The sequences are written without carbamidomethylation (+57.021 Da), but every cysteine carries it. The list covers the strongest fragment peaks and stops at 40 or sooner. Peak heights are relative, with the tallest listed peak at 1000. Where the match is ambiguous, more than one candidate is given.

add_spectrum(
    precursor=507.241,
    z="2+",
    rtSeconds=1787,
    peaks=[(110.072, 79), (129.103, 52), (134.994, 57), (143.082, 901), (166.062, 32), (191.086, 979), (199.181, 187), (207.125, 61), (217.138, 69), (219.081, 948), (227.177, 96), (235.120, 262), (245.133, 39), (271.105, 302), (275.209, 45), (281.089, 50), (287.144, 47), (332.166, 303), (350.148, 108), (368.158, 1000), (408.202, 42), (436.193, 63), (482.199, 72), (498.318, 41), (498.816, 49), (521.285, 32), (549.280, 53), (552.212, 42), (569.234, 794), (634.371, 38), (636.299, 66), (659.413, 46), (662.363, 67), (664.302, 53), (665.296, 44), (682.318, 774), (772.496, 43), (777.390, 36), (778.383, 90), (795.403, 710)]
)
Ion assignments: y3 at 368.16 | a2 at 191.09 | b2 at 219.08 | y5 at 569.23 | y6 at 682.32 | y7 at 795.40 | b3 at 332.17 | y2 at 271.11 | int(PH) at 235.12 | int(LL-CO) at 199.18 | y3-H2O at 350.15 | int(LL) at 227.18 | y7-NH3 at 778.38 | Imm-H at 110.07 | y4 at 482.20 | int(ML-CO) at 217.14 | int(SNPH) at 436.19 | int(PH-CO) at 207.13 | y6-H2O at 664.30 | y6-NH3 at 665.30 | y5-NH3 at 552.21 | int(ML) at 245.13 | y7-H2O at 777.39
Ranking:
1. SMLLSNPHD - 99%
PTMs: none
Elemental formula: C42H68N12O15S
Bonds covered: 6 of 8
Species: Homo sapiens

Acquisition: The specimen is from Homo sapiens. MS2 fragmentation method: HCD.